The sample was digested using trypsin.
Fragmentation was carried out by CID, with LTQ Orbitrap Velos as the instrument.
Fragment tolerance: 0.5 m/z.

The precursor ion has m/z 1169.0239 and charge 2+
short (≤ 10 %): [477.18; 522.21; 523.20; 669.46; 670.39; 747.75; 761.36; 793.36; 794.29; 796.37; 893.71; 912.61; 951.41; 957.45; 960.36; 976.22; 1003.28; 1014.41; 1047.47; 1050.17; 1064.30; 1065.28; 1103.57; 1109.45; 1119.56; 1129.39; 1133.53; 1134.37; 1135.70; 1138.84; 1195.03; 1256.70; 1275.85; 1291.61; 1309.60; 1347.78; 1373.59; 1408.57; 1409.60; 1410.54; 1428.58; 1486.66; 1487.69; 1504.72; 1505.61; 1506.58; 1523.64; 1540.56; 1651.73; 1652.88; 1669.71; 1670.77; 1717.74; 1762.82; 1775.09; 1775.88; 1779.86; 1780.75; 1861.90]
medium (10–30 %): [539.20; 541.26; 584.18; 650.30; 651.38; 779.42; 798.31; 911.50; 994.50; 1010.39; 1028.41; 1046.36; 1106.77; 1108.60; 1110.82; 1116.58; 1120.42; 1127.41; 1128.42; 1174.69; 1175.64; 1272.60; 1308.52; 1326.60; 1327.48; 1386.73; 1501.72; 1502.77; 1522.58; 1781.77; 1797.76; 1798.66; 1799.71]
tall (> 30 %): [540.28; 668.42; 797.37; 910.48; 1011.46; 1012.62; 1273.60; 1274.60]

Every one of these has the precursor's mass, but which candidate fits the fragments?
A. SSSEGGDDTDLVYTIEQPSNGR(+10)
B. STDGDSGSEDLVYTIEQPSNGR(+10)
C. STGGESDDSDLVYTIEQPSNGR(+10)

Option B. Matches among the b and y ions: 16 for A, 18 for B and 16 for C.

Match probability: 99%
Peak assignments: 1011.46 [y9], 540.28 [y5], 1273.60 [y11], 797.37 [y7], 910.48 [y8], 1012.62 [y9 isotope], 1274.60 [y11 isotope], 668.42 [y6], 651.38 [y6-NH3], 1174.69 [y10], 1522.58 [b15-H2O], 911.50 [y8 isotope], 1386.73 [y12], 1308.52 [b13-H2O], 1326.60 [b13], 1797.76 [b17], 541.26 [y5 isotope], 650.30 [y6-H2O], 1046.36 [b11-H2O], 798.31 [y7 isotope], 779.42 [y7-H2O], 1501.72 [y13], 1175.64 [y10 isotope], 994.50 [y9-NH3], 1327.48 [b13 isotope], 1502.77 [y13 isotope], 1309.60 [b13-H2O isotope], 1409.60 [b14-H2O], 522.21 [y5-H2O], 1669.71 [b16], 669.46 [y6 isotope], 1779.86 [b17-H2O], 1410.54 [b14-H2O isotope], 1670.77 [b16 isotope], 1540.56 [b15], 1717.74 [y15], 1047.47 [b11-H2O isotope], 1861.90 [y17], 1064.30 [b11], 1523.64 [b15-H2O isotope], 1256.70 [y11-NH3], 1652.88 [b16-H2O isotope], 1651.73 [b16-H2O], 951.41 [b10]